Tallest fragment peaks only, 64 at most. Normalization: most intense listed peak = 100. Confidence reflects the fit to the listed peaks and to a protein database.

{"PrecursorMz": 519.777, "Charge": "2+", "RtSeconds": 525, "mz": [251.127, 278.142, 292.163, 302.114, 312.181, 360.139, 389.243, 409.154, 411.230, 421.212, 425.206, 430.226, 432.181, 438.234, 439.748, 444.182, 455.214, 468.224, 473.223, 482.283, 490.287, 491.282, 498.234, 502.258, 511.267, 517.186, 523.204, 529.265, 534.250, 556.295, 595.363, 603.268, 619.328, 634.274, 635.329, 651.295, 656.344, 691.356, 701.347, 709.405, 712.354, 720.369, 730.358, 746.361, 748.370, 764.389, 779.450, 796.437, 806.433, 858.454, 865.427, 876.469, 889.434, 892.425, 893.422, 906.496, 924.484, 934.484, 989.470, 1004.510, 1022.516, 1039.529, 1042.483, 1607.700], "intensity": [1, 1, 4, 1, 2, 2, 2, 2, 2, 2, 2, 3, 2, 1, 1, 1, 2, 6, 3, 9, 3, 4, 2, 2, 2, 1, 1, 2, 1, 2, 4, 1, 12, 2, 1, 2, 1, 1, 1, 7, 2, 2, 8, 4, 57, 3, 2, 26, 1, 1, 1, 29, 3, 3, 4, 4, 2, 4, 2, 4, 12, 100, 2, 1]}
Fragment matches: 312.181 [y2 +HR]; 482.283 [y4 +AV]; 595.363 [y5 +L]; 709.405 [y6 +N]; 796.437 [y7 +S]; 924.484 [y8 +Q]; 444.182 [b4]; 906.496 [y8-H2O]; 511.267 [p-NH3(2+)]
Potential peptides:
1. NQSNLAVHR 0.90
Mods: none | Molecular formula: C42H71N17O14 | Protein: Zinc finger protein 32 (ZNF32, P17041) | Residues: 172-180 | Protein's organism: Homo sapiens | Residues whose order the peaks leave open: A6-V7, H8-R9

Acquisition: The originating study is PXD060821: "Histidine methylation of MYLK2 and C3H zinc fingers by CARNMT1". The study's record names Caenorhabditis elegans and Homo sapiens. The study characterises CARNMT1 as a protein histidine methyltransferase and identifies its cellular substrates. Extracts, subcellular fractions and GFP-Trap purified RNF113A-GFP from wild-type and CARNMT1 knockout HEK293-derived Flp-In T-REx cells were analysed by protein mass spectrometry to find histidine methylation present in wild type but missing in knockout cells. Conditions of this sample: strain: Flp-In T-REx 293 (HEK293-derived). Cleaved with trypsin. The spectra were recorded on timsTOF Pro.